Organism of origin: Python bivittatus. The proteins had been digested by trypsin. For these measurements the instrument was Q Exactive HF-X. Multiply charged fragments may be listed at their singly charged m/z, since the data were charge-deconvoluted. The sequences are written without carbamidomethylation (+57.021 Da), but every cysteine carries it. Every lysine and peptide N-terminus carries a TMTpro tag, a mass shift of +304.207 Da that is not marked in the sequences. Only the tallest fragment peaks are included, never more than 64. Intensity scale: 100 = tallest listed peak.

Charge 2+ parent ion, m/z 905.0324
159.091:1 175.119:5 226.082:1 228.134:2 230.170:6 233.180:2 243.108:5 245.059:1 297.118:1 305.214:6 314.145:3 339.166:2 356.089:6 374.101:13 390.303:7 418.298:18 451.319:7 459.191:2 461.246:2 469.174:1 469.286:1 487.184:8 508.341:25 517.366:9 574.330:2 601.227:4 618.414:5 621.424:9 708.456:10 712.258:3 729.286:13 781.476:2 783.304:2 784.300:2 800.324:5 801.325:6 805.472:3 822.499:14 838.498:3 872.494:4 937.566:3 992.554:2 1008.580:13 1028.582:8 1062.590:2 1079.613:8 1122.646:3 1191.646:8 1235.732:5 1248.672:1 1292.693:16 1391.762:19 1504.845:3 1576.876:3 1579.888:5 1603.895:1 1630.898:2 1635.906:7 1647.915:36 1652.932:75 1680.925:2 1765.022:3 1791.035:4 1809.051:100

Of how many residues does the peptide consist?
14 residues.

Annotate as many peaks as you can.
175.119 [y1]; 228.134 [int. GVA]; 305.214 [whole tag]; 390.303 [a1]; 418.298 [b1]; 461.246 [y4]; 517.366 [b2]; 574.330 [y5]; 618.414 [b3]; 781.476 [b4]; 838.498 [b5]; 872.494 [y8]; 937.566 [b6]; 1028.582 [y10]; 1122.646 [b8]; 1191.646 [y11]; 1235.732 [b9]; 1292.693 [y12]; 1391.762 [y13]; 1809.051 [p]

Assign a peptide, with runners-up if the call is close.
- LVTYGVANLLTGQR, 0.99

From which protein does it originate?
Synaptic vesicle membrane protein VAT-1 homolog isoform X2 (VAT1, A0A9F5IHX6), residues 289 to 302.

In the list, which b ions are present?
b1, b2, b3, b4, b5, b6, b8 and b9.